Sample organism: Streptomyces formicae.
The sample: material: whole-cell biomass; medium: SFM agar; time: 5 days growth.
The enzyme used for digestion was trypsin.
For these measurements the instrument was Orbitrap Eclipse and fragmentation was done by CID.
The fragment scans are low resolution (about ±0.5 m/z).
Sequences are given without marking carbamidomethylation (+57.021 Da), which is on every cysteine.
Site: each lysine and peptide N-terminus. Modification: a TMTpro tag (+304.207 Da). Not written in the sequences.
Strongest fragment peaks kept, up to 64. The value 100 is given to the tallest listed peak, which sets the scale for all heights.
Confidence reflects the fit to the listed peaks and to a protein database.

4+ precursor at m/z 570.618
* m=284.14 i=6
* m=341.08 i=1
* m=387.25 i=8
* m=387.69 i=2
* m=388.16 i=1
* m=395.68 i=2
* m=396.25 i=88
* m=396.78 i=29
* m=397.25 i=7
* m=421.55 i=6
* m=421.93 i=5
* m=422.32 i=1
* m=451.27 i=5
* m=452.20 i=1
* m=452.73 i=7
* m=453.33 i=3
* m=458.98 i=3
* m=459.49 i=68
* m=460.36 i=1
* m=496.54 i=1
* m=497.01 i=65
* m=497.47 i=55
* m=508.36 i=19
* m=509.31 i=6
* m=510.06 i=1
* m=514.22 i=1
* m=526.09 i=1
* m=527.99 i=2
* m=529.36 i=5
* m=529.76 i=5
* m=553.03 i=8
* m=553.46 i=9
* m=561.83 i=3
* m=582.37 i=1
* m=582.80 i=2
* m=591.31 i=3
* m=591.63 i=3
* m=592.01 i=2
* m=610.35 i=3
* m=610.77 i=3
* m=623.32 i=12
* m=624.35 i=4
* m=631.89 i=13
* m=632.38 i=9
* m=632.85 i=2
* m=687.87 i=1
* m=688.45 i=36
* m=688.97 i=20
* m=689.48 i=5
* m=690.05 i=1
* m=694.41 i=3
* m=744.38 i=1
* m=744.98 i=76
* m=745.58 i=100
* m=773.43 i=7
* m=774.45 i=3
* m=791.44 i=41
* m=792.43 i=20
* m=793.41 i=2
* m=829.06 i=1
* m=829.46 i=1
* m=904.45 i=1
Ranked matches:
1) KVDVLVILPADGK (prob. 0.99)
Mods: only the fixed ones
Chemical formula: C87[13C]21H186N18[15N]6O27
Bonds covered: 7 of 12
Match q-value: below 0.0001
Neutral mass: 2278.443 Da
Residues whose order the peaks leave open: K1-V6
Annotated peaks: 451.27: y1, 508.36: y2, 623.32: y3, 694.41: y4, 791.44: y5, 396.25: y5^2, 452.73: y6^2, 631.89: b6^2, 688.45: b7^2, 744.98: b8^2, 773.43: y5-H2O, 452.20: y1 M+1, 624.35: y3 M+1, 792.43: y5 M+1